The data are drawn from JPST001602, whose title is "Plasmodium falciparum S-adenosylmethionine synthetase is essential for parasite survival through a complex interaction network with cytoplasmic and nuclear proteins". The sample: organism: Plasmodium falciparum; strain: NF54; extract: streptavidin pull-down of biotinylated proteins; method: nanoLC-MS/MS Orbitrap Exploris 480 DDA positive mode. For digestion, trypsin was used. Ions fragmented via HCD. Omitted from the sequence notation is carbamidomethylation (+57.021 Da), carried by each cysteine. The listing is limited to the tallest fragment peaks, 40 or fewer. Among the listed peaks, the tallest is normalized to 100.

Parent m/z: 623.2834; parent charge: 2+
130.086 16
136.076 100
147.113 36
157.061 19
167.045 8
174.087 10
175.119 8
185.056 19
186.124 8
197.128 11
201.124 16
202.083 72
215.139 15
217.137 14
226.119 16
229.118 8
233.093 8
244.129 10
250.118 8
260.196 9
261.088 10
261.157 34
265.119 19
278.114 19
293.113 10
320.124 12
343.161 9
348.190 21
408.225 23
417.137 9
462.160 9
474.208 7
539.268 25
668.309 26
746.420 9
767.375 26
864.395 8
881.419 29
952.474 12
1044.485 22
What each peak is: y1 +K 147.113, y2 +N 261.157, y3 +F 408.225, y4 +M 539.268, y5 +E 668.309, y6 +V 767.375, y7 +N 881.419, y8 +Y 1044.485, b2 +SN 202.083, y1-NH3 130.086, y2-NH3 244.129, y7-NH3 864.395, b2-NH3 185.056, b4-NH3 462.160, a2 174.087, internal VE-CO 201.124, internal VE 229.118, internal NY-CO 250.118, internal NY 278.114, internal NVE 343.161, imm Y 136.076
ID: SNYNVEMFNK
Conf.: confident
Modified residues: none
Theoretical neutral mass: 1244.5496 Da
Error: +2.1 ppm
Share of listed intensity explained: 70%
Measured neutral mass: 1244.552 Da